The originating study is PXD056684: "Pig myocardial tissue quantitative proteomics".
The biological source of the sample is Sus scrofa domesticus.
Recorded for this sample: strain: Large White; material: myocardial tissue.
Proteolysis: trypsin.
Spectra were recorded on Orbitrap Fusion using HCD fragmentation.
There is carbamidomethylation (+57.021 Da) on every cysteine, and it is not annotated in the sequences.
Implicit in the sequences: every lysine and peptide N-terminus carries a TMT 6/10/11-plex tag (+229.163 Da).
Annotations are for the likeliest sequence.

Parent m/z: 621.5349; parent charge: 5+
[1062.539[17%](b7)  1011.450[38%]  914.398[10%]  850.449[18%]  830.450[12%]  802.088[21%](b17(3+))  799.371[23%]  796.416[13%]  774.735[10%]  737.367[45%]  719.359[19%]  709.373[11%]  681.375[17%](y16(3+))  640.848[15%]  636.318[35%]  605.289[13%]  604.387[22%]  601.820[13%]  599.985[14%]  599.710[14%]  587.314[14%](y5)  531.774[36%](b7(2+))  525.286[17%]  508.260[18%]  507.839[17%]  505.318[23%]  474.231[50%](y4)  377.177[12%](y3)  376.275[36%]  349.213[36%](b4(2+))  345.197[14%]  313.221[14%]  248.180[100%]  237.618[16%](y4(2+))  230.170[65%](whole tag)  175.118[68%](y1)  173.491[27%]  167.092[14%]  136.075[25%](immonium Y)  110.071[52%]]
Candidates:
1) RPVDSYDIPKREEESSGLLPSDR (very likely, 90%)
Error: +1.0 ppm
Explained intensity: 37%
Bond coverage: 7 of 22
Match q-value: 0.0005
Precursor neutral mass: 3102.638 Da
Residues whose order the peaks leave open: R1-D4, S5-D7, I8-G17, S21-D22